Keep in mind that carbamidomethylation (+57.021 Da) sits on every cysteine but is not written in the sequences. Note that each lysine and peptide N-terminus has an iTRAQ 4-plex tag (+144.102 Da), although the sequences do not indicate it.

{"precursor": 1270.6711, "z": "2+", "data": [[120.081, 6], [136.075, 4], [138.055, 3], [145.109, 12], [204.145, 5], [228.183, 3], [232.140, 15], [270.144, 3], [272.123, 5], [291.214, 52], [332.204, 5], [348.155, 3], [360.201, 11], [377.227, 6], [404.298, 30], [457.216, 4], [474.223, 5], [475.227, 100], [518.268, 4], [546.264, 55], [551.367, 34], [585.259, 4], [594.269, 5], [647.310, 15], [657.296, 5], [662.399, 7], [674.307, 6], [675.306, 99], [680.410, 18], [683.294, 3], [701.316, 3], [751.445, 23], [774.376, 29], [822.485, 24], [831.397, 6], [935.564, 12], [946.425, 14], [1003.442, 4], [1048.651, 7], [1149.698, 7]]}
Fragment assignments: 291.214 y1 +K, 404.298 y2 +L, 551.367 y3 +F, 680.410 y4 +E, 751.445 y5 +A, 822.485 y6 +A, 935.564 y7 +L, 1048.651 y8 +L, 1149.698 y9 +T, 232.140 b1 +S, 360.201 b2 +Q, 475.227 b3 +D, 546.264 b4 +A, 675.306 b5 +E, 774.376 b6 +V, 831.397 b7 +G, 946.425 b8 +D, 1003.442 b9 +G, 662.399 y4-H2O, 457.216 b3-H2O, 657.296 b5-H2O, 204.145 a1, 332.204 a2, 518.268 a4, 647.310 a5, 272.123 int(VGD), 348.155 int(AEF), 120.081 Imm-F, 145.109 whole tag
Call: SQDAEVGDGTTSVTLLAAEFLK
Match probability: 99%
Mods: only the fixed ones; Theoretical neutral mass: 2539.3261 Da; Error: +0.6 ppm; Intensity explained: 93%; Bond coverage: 18 of 21; Protein: T-complex protein 1 subunit eta (Cct7, P80313); Protein's organism: Mus musculus; Order taken from the database: T10-V13

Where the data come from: This one is from Mus musculus. Sample conditions: material: sperm; itraq mix: Cmtm4 knockout and wild type. The proteins underwent trypsin digestion. Mass spectrometer: Q Exactive.